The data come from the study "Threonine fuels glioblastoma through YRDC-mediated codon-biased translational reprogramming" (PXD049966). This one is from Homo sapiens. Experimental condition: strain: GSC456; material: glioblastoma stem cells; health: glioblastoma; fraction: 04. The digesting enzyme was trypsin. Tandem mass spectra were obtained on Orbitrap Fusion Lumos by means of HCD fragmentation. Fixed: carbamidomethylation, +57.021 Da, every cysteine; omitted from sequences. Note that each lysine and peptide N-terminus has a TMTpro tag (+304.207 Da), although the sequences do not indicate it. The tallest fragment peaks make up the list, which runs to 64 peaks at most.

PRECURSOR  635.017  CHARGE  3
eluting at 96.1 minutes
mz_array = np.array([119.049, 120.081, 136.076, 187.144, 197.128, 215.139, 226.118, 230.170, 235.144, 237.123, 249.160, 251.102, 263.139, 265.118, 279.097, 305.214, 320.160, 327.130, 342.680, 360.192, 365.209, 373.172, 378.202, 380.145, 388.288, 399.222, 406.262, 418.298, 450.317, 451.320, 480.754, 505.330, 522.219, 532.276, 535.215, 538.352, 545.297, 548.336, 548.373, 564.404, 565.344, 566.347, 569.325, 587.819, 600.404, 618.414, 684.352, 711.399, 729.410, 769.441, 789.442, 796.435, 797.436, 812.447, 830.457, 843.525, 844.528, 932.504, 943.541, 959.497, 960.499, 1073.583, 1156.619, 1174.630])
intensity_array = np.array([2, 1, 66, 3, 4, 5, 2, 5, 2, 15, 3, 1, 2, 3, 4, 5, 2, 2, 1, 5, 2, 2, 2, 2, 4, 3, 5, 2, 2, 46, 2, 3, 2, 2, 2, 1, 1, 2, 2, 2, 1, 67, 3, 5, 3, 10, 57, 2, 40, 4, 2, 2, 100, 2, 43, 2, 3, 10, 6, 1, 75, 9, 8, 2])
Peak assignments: 797.436 (b4), 960.499 (b5), 566.347 (y2), 136.076 (imm. Y), 684.352 (b3), 451.320 (y1), 830.457 (y4), 729.410 (y3), 237.123 (internal-TY-28), 932.504 (a5), 1073.583 (b6), 1156.619 (b7-18), 943.541 (y5), 215.139 (internal-IT), 360.192 (internal-YIT-18), 406.262 (b1), 305.214 (cleaved tag), 769.441 (a4), 279.097 (internal-YD), 197.128 (internal-IT-18), 569.325 (b2), 265.118 (internal-TY), 187.144 (internal-IT-28), 812.447 (y4-18), 380.145 (internal-TYD), 548.336 (y2-18), 378.202 (internal-YIT), 365.209 (y3^2), 1174.630 (b7), 711.399 (y3-18), 251.102 (internal-YD-28), 545.297 (y6-17^2)
Shortlist:
#1 TYDLYITYDK - secure
Modified residues: only the fixed ones
Backbone bonds with an ion: 9 of 9
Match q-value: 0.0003
Source protein: Ubiquitin-like-conjugating enzyme ATG3 (ATG3, Q9NT62)
Position in protein: 199-208
Organism: Homo sapiens
Measured neutral mass: 1902.029 Da
Residues whose order the peaks leave open: none